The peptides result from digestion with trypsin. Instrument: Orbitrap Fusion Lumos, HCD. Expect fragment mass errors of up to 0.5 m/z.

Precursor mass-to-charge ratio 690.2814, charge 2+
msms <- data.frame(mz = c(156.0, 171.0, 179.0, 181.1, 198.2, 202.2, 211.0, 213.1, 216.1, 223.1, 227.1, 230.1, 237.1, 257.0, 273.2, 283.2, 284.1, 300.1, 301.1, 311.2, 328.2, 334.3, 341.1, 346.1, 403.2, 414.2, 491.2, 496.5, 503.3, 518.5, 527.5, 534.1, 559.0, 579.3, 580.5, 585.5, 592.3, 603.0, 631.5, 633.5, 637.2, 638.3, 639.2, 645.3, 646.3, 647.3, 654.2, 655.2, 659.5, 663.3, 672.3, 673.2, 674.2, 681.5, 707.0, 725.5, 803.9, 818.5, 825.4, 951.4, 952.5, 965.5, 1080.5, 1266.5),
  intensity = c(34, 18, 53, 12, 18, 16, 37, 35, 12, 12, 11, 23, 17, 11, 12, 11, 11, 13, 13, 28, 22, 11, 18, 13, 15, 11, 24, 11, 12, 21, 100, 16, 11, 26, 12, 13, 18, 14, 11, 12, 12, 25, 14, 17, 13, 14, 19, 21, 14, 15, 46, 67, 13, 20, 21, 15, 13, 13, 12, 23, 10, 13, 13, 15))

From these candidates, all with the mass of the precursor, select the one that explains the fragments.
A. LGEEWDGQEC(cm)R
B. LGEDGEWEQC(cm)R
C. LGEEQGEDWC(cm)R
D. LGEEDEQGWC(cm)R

LGEEDEQGWC(cm)R, labeled D. b and y ions matched to peaks: 6 for A, 6 for B, 7 for C and 9 for D.

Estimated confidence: 0.98
Ion assignments: 171.0 b2 | 300.1 b3 | 579.3 y4 | 655.2 b6-H2O | 673.2 b6 | 674.2 b6 13C | 681.5 prec-H2O^2 | 951.4 y7 | 952.5 y7 13C | 1080.5 y8 | 1266.5 y10